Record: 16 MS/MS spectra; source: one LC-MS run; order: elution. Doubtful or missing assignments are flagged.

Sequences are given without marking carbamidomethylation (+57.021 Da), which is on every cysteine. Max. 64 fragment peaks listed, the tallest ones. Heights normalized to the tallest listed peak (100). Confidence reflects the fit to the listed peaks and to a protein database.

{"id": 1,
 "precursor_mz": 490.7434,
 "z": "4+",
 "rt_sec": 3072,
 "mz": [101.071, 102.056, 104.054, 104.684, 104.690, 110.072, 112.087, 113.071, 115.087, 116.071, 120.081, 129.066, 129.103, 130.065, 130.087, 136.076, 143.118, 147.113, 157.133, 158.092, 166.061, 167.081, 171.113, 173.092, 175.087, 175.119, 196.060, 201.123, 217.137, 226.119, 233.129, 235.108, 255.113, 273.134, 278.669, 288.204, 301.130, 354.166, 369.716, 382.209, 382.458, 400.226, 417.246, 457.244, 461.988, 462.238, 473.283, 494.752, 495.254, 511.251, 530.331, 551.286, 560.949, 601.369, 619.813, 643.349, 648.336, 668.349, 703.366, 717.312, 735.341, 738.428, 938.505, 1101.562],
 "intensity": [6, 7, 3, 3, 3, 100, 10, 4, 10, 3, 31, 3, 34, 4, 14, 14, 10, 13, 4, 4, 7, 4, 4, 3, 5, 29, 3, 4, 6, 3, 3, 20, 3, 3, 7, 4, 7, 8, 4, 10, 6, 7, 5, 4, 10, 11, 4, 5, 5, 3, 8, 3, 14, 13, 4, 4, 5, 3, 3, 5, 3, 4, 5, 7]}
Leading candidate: DFGDRPQRPYGDRPQR [75%]; another sequence or form [25%]
Interpreted peaks:
mz,ion
175.12,y1
400.23,y3
278.67,y4^2+
494.75,y8^2+
382.21,y9^3+
457.24,y11^3+
461.99,y15^4+
158.09,y1-17
235.11,a2
101.07,immonium Q
112.09,immonium R-17
120.08,immonium F
136.08,immonium Y
462.24,y15^4+ M+1
495.25,y8^2+ M+1
Probable co-eluting peptide: HPHYAEHALLER/3 at m/z 491.58, with y3 417.25, y4 530.33, y5 601.37, y6 738.43, y8 938.51, y9 1101.56

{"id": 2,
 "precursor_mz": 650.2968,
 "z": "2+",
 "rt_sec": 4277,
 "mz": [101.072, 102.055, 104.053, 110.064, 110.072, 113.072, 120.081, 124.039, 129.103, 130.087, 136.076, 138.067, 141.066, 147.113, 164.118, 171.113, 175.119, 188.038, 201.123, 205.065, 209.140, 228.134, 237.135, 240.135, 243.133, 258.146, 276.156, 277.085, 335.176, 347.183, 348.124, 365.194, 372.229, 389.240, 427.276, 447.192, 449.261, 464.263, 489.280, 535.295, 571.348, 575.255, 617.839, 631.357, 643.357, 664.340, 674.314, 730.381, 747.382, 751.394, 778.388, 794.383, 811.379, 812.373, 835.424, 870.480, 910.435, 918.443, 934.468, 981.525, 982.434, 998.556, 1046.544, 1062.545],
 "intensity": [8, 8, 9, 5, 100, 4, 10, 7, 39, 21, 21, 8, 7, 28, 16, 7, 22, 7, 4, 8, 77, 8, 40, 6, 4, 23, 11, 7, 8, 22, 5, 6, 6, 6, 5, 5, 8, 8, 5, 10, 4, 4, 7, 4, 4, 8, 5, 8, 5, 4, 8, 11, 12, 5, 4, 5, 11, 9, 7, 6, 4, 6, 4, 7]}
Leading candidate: no confident match
A peptide near this m/z would explain some peaks: HVQVAEM[Oxidation]VIEK/2 at m/z 649.84, with y1 147.11, b2 237.14, y2 276.16, b3 365.19, y3 389.24, b4 464.26, b5 535.30, b6 664.34, b7 811.38, y7 835.42, y9 1062.55

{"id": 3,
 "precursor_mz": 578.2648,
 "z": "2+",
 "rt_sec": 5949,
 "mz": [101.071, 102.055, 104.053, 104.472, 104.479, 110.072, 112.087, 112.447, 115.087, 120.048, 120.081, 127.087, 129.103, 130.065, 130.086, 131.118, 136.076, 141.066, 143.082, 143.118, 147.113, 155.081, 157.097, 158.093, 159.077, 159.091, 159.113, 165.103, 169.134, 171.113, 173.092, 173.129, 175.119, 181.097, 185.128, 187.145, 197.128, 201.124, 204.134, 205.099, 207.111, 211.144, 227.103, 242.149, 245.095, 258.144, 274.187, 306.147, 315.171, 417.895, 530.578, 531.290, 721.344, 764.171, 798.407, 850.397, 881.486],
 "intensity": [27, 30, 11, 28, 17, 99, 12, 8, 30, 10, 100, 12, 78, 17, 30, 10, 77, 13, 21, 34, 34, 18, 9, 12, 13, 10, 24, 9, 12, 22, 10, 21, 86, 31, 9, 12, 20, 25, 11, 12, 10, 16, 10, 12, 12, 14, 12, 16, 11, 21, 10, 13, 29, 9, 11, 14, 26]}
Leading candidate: unidentified

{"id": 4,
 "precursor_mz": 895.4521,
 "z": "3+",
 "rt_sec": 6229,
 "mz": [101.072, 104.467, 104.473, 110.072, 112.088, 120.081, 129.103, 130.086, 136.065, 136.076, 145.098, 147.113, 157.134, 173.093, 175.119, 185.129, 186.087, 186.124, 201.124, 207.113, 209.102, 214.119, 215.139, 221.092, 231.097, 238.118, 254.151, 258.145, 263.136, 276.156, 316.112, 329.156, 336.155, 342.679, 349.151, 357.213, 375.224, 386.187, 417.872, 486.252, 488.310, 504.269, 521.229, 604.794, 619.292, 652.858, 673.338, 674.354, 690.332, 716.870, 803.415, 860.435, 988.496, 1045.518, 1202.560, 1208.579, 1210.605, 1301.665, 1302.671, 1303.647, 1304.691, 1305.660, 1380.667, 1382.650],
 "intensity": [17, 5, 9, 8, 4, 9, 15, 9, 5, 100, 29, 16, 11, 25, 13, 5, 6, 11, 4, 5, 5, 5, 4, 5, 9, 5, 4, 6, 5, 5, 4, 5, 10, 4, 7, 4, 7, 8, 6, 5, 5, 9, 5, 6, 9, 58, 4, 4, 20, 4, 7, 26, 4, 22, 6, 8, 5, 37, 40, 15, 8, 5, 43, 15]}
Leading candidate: unassigned

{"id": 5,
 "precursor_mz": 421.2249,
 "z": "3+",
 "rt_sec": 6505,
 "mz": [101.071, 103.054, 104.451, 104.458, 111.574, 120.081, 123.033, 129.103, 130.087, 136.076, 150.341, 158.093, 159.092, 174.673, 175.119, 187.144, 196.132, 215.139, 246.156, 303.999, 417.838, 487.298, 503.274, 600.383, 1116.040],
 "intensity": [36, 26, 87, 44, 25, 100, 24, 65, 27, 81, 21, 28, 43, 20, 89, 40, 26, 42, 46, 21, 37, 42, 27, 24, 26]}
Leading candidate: unknown

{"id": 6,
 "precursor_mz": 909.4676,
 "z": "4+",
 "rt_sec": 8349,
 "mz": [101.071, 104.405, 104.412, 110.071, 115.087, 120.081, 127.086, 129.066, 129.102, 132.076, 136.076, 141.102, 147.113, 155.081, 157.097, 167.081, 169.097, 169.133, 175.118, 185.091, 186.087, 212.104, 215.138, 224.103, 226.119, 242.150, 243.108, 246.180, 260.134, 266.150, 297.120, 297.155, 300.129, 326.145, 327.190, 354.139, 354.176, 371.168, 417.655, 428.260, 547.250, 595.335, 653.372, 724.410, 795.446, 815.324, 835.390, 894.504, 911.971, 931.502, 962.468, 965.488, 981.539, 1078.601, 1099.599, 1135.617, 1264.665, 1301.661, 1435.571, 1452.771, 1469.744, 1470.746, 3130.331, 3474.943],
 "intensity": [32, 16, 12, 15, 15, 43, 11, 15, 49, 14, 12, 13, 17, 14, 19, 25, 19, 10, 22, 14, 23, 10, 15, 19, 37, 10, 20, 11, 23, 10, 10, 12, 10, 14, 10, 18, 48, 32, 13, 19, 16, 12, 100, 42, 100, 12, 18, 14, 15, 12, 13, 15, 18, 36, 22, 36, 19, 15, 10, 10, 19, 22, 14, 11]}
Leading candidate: not identified

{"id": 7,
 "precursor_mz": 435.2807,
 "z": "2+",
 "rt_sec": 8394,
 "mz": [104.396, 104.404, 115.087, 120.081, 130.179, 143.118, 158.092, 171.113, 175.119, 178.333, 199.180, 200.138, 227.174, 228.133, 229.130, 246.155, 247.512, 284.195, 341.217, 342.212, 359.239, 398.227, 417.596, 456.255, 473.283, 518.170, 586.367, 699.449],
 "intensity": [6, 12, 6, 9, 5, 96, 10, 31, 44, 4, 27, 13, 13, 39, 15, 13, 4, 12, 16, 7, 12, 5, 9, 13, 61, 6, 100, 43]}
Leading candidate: GLIINIAR [60%]; GIIINIAR [40%]
I/L variants: identical fragment masses.
Interpreted peaks for the first candidate:
mz,ion
175.12,y1
246.16,y2
359.24,y3
473.28,y4
586.37,y5
699.45,y6
171.11,b2
284.20,b3
158.09,y1-17
229.13,y2-17
342.21,y3-17
456.26,y4-17
143.12,a2
199.18,LI-28 internal
200.14,IN-28 internal
227.17,LI internal
228.13,IN internal
341.22,IIN internal

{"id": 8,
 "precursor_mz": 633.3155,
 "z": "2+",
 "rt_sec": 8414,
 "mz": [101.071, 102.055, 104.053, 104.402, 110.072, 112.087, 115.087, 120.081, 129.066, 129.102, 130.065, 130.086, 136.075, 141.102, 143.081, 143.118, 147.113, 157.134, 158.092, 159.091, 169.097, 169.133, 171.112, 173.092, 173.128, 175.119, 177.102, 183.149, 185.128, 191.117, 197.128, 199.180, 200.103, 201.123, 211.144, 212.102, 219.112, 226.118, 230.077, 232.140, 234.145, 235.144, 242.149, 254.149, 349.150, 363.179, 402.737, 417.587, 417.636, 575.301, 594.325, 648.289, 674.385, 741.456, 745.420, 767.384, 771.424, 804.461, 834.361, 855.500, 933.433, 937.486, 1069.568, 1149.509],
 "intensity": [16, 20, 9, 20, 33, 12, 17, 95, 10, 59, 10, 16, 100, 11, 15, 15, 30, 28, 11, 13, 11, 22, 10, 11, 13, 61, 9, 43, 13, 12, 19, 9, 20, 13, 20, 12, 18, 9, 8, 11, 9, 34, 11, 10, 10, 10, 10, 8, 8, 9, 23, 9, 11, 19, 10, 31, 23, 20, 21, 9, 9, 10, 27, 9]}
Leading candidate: VDNGLYQLGMR [55%]; another sequence or form [45%]
Interpreted peaks:
mz,ion
175.12,y1
363.18,y3
767.38,y6
937.49,y8
158.09,y1-17
101.07,immonium Q
104.05,immonium M
112.09,immonium R-17
136.08,immonium Y

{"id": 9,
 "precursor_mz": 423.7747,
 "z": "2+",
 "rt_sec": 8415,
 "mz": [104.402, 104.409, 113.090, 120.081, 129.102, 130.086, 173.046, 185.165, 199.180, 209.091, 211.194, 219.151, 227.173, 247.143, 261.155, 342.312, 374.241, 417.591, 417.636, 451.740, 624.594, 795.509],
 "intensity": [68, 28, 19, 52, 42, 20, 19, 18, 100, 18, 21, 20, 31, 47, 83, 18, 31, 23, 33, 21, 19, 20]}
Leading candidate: no reliable match

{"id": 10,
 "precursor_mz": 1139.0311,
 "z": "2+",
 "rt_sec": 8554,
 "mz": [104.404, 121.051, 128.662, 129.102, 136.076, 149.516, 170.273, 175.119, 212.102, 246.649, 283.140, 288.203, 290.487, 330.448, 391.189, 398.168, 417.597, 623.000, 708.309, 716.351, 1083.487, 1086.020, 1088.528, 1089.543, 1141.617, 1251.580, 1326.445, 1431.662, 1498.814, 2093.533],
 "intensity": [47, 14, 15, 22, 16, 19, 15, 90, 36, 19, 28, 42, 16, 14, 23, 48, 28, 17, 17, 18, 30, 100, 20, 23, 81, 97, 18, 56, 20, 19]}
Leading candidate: unidentified

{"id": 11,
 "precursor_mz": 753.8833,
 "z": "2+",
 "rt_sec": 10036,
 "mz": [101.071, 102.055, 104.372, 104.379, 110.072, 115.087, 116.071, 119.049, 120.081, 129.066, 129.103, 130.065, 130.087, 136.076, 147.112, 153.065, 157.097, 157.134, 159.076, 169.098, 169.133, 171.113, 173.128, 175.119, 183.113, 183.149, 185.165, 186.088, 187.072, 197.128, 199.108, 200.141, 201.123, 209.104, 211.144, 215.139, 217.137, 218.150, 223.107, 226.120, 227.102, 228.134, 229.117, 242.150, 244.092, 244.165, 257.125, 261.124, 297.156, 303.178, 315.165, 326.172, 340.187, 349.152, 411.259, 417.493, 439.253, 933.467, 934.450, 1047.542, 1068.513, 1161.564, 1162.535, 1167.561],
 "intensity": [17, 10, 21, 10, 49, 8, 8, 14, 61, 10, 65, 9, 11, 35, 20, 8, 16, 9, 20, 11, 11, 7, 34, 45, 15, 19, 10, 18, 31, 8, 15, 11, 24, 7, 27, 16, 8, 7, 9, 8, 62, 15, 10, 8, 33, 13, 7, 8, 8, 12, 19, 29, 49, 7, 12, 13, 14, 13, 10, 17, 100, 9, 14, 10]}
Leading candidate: LPEVPTFAEQGYR [35%]; another sequence or form [65%]
Interpreted peaks:
mz,ion
175.12,y1
1068.51,y9
211.14,b2
340.19,b3
439.25,b4
183.15,a2
411.26,a4
326.17,PEV internal
349.15,QGY internal
101.07,immonium Q
102.06,immonium E
120.08,immonium F
136.08,immonium Y

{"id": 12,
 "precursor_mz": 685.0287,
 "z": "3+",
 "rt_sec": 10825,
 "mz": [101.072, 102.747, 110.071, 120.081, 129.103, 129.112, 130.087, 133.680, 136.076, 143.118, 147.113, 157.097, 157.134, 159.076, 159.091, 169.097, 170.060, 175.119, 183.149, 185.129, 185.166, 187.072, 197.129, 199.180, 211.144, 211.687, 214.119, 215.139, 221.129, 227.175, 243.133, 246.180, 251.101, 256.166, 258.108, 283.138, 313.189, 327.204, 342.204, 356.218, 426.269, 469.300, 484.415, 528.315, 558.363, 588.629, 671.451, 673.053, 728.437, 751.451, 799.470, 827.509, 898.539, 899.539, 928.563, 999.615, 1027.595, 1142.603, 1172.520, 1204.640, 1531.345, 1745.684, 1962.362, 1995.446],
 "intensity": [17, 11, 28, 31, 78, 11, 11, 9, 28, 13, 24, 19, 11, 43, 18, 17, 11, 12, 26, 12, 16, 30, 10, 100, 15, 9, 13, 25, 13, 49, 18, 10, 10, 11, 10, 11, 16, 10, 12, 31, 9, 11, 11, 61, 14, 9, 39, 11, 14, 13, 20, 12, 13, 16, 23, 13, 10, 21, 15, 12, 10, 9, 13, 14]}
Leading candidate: not identified
A peptide near this m/z would explain some peaks: LIELVATVPANVK/2 at m/z 683.92, with y1 147.11, b2 227.18, y2 246.18, b3 356.22, b4 469.30, y5 528.32, y8 799.47, y9 898.54

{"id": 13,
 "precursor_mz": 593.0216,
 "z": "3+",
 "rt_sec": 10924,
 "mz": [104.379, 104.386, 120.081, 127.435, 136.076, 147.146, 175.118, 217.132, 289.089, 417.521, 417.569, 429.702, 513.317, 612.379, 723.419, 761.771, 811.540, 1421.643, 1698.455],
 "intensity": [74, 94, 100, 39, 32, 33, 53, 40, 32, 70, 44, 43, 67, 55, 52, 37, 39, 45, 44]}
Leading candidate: RPILNEPFVVVAPAVR [90%]
Chemical formula: C83H137N23O20
Explained intensity: 33%
Protein match: LysR substrate-binding domain protein (L490_4942, A0ABR4RF47)
Order not fixed by the main ion series: R1-E6, P7-V10, A12-V15
Interpreted peaks:
mz,ion
175.12,y1
513.32,y5
612.38,y6
723.42,b6
120.08,immonium F

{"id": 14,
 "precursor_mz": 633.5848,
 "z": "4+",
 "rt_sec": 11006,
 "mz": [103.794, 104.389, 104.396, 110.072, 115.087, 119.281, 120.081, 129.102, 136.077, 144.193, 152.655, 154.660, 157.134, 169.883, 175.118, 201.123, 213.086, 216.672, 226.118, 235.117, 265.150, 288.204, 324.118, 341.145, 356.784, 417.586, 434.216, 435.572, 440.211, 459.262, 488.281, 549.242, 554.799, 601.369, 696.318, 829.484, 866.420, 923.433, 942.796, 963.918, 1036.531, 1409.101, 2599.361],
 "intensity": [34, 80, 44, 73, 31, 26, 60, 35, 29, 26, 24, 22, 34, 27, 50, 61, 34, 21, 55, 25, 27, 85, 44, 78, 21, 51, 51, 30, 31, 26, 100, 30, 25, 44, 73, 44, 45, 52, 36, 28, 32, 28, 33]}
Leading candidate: unassigned
A peptide near this m/z would explain some peaks: ETLGGLFDGAMR/2 at m/z 633.81, with y1 175.12, y4 434.22, y5 549.24, y6 696.32, y8 866.42, y10 1036.53

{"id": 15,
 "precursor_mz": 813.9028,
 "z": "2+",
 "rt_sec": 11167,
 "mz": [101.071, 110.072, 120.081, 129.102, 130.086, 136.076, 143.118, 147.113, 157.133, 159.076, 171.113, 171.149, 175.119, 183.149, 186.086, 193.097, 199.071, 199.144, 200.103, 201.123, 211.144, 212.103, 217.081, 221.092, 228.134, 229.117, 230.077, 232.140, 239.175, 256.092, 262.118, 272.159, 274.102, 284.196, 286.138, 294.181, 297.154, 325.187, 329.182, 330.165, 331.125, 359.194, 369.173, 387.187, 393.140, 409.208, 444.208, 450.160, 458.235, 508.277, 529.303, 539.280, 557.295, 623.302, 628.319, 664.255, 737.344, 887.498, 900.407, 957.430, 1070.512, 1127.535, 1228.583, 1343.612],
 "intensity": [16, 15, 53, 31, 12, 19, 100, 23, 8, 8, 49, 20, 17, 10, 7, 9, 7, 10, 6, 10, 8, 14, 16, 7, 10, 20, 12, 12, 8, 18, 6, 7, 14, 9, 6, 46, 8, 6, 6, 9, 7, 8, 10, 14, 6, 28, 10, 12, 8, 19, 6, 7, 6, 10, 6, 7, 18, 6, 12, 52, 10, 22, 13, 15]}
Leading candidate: not identified

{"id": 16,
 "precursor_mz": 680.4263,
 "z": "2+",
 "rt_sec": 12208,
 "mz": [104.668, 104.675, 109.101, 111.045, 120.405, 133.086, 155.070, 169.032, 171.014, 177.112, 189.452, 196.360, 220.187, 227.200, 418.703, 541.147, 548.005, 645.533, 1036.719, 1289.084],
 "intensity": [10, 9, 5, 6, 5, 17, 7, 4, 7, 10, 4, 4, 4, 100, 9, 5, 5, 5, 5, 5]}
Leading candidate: unassigned

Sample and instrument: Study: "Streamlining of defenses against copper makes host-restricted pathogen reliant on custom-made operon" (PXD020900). Species: Bordetella bronchiseptica. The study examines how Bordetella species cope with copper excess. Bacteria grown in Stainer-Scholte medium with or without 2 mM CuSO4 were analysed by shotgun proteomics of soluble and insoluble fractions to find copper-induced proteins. Recorded for this sample: material: cells; medium: Stainer-Scholte medium. The digest was prepared with trypsin. The data come from Q Exactive.